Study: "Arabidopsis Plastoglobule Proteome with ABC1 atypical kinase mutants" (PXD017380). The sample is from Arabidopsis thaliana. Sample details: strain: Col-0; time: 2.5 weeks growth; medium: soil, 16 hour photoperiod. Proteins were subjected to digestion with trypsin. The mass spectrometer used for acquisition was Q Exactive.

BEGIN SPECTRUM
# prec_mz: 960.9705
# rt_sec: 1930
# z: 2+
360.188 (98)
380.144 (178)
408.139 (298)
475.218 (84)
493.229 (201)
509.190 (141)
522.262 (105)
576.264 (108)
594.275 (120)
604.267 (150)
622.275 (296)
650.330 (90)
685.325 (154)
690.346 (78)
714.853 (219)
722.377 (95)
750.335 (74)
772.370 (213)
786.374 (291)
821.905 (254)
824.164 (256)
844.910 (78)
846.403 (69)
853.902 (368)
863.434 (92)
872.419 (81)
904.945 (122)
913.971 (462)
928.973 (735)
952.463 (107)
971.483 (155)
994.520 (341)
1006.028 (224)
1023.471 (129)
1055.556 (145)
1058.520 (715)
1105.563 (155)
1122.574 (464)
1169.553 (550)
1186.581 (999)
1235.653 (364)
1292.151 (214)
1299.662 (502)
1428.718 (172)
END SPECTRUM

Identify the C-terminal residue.
The residue is lysine (K).

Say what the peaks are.
360.188 -> b3-H2O; 380.144 -> int(TYD); 408.139 -> int(YDE); 475.218 -> b4-H2O; 493.229 -> b4; 509.190 -> int(TYDE); 522.262 -> y4; 594.275 -> a5; 604.267 -> b5-H2O; 622.275 -> b5; 650.330 -> y10++; 685.325 -> y5; 714.853 -> y11++; 722.377 -> y6-CH4SO; 772.370 -> y12++; 786.374 -> y6; 821.905 -> y13-CH4SO++; 844.910 -> y13-H2O++; 846.403 -> b7-NH3; 853.902 -> y13++; 928.973 -> parent-CH4SO++; 952.463 -> parent-NH3++; 971.483 -> y7; 994.520 -> y8-CH4SO; 1058.520 -> y8; 1122.574 -> y9-CH4SO; 1169.553 -> y9-NH3; 1186.581 -> y9; 1299.662 -> y10; 1428.718 -> y11

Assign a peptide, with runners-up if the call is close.
LTYDEIQSK[Carbamidomethyl]TYM[Oxidation]EVK, high

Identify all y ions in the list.
y4, y5, y6, y7, y8, y9, y10, y11, y12 and y13.

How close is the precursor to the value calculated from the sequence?
A theoretical m/z of 960.9666 puts the error at +4.1 ppm.